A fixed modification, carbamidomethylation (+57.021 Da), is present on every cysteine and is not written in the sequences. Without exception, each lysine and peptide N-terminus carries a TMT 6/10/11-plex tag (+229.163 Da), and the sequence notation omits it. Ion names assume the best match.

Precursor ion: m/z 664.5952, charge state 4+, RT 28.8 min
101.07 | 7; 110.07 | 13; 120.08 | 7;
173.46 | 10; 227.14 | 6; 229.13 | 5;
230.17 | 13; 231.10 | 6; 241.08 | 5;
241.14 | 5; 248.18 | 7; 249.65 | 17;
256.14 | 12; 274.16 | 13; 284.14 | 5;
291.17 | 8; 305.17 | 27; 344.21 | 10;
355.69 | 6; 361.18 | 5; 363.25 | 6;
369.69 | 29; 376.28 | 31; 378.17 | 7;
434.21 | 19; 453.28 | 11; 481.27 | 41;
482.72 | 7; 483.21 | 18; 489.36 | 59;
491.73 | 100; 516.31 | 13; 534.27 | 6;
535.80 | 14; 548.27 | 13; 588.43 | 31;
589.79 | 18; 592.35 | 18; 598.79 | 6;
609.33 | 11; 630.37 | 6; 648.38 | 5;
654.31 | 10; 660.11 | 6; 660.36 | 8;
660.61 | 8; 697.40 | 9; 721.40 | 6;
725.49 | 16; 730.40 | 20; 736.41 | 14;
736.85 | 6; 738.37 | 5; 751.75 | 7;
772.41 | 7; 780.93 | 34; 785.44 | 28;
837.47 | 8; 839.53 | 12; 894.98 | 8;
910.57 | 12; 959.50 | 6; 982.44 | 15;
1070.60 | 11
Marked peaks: 101.07 [Imm-Q], 110.07 [Imm-H], 120.08 [Imm-F], 230.17 [tag ion], 231.10 [TE internal], 241.14 [b2^2+], 305.17 [b3^2+], 344.21 [b1], 361.18 [b4-17^2+], 363.25 [y4^2+], 369.69 [b4^2+], 376.28 [y1], 378.17 [TEF internal], 434.21 [b5^2+], 453.28 [a2], 481.27 [b2], 482.72 [b6-18^2+], 483.21 [b6-17^2+], 489.36 [y2], 491.73 [b6^2+], 535.80 [y7^2+], 548.27 [b7^2+], 588.43 [y3], 589.79 [b8-18^2+], 592.35 [y8^2+], 598.79 [b8^2+], 609.33 [b3], 654.31 [b9-18^2+], 721.40 [y10-18^2+], 725.49 [y4], 730.40 [y10^2+], 736.85 [b10^2+], 738.37 [b4], 772.41 [y11-17^2+], 780.93 [y11^2+], 837.47 [y12^2+], 839.53 [y5], 894.98 [y13^2+], 910.57 [y6], 959.50 [y14^2+], 982.44 [b6], 1070.60 [y7]
Sequences that fit:
1) NHQEEDLTEFLCANHVLK	0.99
Theoretical neutral mass: 2654.3528 Da
Mass error: -0.4 ppm
Explained intensity: 78%
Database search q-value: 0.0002
Order not shown by the fragments: E9-F10

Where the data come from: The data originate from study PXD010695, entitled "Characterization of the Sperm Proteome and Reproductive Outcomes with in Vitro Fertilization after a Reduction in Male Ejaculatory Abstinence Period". The sample under study is from Homo sapiens. Proteins were proteolysed with trypsin. Precursors were fragmented using HCD; instrument: Orbitrap Fusion.